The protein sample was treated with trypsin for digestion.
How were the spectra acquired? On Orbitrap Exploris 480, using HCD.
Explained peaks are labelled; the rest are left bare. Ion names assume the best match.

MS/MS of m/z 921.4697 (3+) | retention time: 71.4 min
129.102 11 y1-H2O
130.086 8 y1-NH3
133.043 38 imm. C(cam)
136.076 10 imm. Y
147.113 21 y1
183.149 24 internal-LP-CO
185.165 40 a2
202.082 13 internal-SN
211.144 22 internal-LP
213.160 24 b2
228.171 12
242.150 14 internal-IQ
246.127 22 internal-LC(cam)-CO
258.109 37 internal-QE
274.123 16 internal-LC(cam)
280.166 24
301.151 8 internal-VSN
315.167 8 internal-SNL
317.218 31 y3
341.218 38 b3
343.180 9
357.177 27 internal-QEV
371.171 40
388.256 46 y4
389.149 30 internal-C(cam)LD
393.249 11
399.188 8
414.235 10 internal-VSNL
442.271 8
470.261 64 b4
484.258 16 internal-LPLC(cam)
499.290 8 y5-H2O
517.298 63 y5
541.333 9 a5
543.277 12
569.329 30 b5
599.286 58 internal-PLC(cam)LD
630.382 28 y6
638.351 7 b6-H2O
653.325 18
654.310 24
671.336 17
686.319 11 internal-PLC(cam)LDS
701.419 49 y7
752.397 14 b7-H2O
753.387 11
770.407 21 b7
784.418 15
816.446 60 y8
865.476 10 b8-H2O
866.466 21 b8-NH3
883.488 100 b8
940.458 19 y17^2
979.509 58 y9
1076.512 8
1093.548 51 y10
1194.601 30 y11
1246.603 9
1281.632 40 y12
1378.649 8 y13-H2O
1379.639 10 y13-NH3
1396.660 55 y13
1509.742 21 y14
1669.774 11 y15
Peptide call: VIQEVSNLPLC(cam)LDSTNYDAIEAGLK [99%]
Modified residues: carbamidomethylation on C11
Calculated monoisotopic mass: 2761.3844 Da
Error: +1.0 ppm
Cleavages seen: 20 of 24
Stretches of unproven order: V1-I2, S6-N7, P9-L10, G23-L24